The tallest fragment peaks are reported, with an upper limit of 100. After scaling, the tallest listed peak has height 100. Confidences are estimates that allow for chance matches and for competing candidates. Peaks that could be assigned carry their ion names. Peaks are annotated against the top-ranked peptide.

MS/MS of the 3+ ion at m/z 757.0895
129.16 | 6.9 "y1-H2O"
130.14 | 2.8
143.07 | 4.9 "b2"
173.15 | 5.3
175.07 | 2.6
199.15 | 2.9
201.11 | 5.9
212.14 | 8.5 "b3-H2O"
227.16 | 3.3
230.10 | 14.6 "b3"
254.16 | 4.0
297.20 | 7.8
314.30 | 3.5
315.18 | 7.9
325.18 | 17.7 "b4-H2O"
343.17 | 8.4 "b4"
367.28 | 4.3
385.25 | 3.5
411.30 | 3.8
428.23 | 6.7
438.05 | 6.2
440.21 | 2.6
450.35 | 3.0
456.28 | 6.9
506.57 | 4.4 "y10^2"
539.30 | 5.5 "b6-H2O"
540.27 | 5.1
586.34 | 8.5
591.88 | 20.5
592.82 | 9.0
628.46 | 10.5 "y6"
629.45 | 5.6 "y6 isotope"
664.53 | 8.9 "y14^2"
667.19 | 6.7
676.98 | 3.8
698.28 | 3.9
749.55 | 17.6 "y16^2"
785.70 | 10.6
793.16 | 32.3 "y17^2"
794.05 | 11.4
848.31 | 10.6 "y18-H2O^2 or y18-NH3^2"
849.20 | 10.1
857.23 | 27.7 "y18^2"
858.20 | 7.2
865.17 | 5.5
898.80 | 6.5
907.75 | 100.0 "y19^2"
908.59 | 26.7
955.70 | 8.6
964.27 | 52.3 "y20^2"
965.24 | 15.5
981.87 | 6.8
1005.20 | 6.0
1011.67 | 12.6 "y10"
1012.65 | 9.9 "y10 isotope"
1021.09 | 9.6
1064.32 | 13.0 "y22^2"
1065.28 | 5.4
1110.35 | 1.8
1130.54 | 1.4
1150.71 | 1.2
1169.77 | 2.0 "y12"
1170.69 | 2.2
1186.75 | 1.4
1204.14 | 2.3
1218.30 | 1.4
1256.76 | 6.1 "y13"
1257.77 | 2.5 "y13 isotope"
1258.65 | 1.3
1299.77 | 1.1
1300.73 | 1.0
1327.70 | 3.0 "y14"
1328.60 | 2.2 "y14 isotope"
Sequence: AASLLTQSGLASSAPAKSPGAQKK
Estimated probability: 99%
Other candidates: -
Modifications: none
Matched intensity: 58%
Backbone bonds with an ion: 12 of 23
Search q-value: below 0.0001
Protein match: Ribosomal L1 domain-containing protein 1 (Rsl1d1, Q3TLJ3)
Location: 309-332
Observed mass: 2268.247 Da
Residues the ladder does not order: G9-L10, S13-A14, P15-S18, P19-K24

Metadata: Sample from Mus musculus. The sample: strain: TX1072 female embryonic stem cell line or derived clone; material: embryonic stem cell nuclear extract; extract: anti-FLAG immunoprecipitation, on-bead digest. Digestion was done with trypsin. Peptides were fragmented with HCD and the spectra were recorded on Orbitrap Fusion. Low-resolution MS/MS; allow 0.5 m/z on fragment masses.